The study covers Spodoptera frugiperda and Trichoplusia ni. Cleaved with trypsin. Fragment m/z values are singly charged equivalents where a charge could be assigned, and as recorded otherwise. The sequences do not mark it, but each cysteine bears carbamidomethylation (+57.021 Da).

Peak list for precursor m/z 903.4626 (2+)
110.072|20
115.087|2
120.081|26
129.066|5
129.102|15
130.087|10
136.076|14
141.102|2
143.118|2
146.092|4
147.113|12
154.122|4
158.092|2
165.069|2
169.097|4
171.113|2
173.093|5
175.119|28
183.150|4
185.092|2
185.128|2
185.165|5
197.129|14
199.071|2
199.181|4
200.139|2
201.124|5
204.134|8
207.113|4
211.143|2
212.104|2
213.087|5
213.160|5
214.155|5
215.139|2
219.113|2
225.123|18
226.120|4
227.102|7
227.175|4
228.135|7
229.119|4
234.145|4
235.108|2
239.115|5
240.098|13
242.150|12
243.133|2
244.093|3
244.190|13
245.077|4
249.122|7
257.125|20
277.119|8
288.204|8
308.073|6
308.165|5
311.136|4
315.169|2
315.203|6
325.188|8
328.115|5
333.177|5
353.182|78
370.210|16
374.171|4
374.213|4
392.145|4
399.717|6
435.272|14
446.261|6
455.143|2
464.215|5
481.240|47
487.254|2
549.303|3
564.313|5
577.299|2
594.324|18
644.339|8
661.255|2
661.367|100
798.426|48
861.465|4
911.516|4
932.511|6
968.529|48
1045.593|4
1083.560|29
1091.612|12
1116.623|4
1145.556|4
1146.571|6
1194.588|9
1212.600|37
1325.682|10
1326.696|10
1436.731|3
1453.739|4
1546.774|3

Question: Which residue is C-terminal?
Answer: Arginine, written R.

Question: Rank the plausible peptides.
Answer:
1) [Gln->pyro-Glu]-QLQQLEDGIHPEFLR - 99%

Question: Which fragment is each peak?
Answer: 661.367: y5, 353.182: b3, 798.426: y6, 968.529: y8, 481.240: b4, 1212.600: y10, 1083.560: y9, 175.119: y1, 120.081: imm(F), 110.072: imm(H), 257.125: internal QQ, 594.324: b5, 225.123: b2, 370.210: internal LQQ, 435.272: y3, 197.129: a2, 242.150: internal LQ, 1326.696: y11 isotope, 1325.682: y11, 1194.588: y10-H2O, 325.188: a3, 277.119: internal EF, 288.204: y2, 644.339: y5-NH3, 227.102: internal PE, 249.122: internal EF-CO, 564.313: y4, 464.215: b4-NH3, 214.155: internal LQ-CO, 374.171: internal PEF, 1145.556: b10, 207.113: b2-H2O, 911.516: y7, 1453.739: y12, 245.077: internal ED, 143.118: internal GI-CO, 158.092: y1-NH3, 487.254: internal PEFL, 243.133: internal LE, 171.113: internal GI, 577.299: b5-NH3, 215.139: internal LE-CO

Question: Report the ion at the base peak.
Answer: At m/z 661.367: y5, corresponding to the last 5 residues (PEFLR), charge 1+.

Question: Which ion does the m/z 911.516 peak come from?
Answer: Peak at m/z 911.516, assigned y7: the last 7 residues (IHPEFLR), charge 1+.